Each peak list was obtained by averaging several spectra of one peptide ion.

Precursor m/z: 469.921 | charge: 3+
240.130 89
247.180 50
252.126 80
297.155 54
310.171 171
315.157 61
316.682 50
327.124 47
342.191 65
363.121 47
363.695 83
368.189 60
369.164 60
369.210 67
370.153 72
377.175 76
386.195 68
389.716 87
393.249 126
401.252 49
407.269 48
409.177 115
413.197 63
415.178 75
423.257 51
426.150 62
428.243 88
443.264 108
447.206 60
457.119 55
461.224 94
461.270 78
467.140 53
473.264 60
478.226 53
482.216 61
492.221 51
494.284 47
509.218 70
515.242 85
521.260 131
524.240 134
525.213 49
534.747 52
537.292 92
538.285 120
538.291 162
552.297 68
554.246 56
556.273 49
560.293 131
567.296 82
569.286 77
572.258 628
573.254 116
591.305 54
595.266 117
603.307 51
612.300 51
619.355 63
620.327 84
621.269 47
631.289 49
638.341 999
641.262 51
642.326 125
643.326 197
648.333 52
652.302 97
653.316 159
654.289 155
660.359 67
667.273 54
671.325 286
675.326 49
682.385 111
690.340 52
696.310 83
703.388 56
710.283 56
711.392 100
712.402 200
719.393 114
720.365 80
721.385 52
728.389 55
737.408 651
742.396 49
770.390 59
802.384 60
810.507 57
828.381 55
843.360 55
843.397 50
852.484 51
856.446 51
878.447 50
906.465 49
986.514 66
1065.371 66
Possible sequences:
- KQEEGVVTNLYK 99%
Formula: C62H102N16O21; Cleavages seen: 8 of 11
Fragment ions: {"b2-NH3": 240.130, "internal-VTN-H2O": 297.155, "y2": 310.171, "internal-VTN": 315.157, "b3-H2O": 368.189, "y6^2": 369.210, "b3": 386.195, "internal-EEGV": 415.178, "y3": 423.257, "internal-VTNL": 428.243, "b4": 515.242, "y4": 537.292, "b5-H2O": 554.246, "b5": 572.258, "b5 M+1": 573.254, "y5-H2O": 620.327, "y5": 638.341, "a6": 643.326, "b6-H2O": 653.316, "b6-NH3": 654.289, "b6": 671.325, "y6-H2O": 719.393, "y6": 737.408, "a7": 742.396, "b7": 770.390}

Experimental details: The specimen is from Zea mays. The technique used to fragment the peptides was CID.